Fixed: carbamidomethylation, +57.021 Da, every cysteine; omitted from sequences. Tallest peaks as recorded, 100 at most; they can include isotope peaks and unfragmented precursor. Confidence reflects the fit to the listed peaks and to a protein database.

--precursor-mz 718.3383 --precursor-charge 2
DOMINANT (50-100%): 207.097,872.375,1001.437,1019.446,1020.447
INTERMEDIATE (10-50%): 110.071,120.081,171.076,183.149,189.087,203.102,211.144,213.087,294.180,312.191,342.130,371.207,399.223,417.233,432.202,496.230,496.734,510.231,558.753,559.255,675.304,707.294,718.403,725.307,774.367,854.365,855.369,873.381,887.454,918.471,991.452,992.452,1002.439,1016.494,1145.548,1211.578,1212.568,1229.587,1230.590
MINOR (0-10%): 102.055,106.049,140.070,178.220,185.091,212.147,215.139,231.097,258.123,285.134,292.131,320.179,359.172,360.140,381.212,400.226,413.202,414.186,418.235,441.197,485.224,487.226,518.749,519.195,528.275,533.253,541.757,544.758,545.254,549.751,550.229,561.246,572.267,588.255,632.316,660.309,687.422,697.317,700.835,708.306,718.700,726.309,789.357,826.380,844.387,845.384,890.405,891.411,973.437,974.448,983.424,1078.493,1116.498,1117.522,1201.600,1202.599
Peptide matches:
  ETEVEHFFPLTS (confidence 99%)
PTMs: none; Elemental formula: C66H94N14O22; Precursor mass error: -3.2 ppm; Explained intensity: 74%; Precursor neutral mass: 1434.662 Da; Residues whose order the peaks leave open: E1-T2, V4-E5
Fragment matches: 102.055 a1, 106.049 y1, 110.071 immonium H, 120.081 immonium F, 183.149 int(PL-CO), 189.087 y2-H2O, 203.102 a2, 207.097 y2, 211.144 int(PL), 212.147 int(PL) isotope, 213.087 b2-H2O, 215.139 int(LT), 231.097 b2, 285.134 int(HF), 294.180 int(PLT-H2O), 312.191 int(PLT), 320.179 y3, 342.130 b3-H2O, 360.140 b3, 399.223 y4-H2O, 400.226 y4-H2O isotope, 417.233 y4, 418.235 y4 isotope, 432.202 int(HFF), 441.197 b4-H2O, 510.231 b8++, 549.751 b9-H2O++, 558.753 b9++, 559.255 b9++ isotope, 561.246 int(EHFF), 588.255 b5, 697.317 a6, 707.294 b6-H2O, 725.307 b6, 726.309 b6 isotope, 844.387 a7, 845.384 a7 isotope, 854.365 b7-H2O, 855.369 b7-H2O isotope, 872.375 b7, 873.381 b7 isotope, 991.452 a8, 992.452 a8 isotope, 1001.437 b8-H2O, 1002.439 b8-H2O isotope, 1019.446 b8, 1020.447 b8 isotope, 1116.498 b9, 1211.578 b10-H2O, 1229.587 b10, 1230.590 b10 isotope

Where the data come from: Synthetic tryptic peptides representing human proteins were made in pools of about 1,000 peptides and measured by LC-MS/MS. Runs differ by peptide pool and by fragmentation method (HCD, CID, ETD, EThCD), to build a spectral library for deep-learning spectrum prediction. Experimental condition: run type: standard; material: synthetic tryptic peptide pool. Spectra were recorded on Orbitrap Fusion ETD using HCD fragmentation. These are synthetic peptides, not a digest.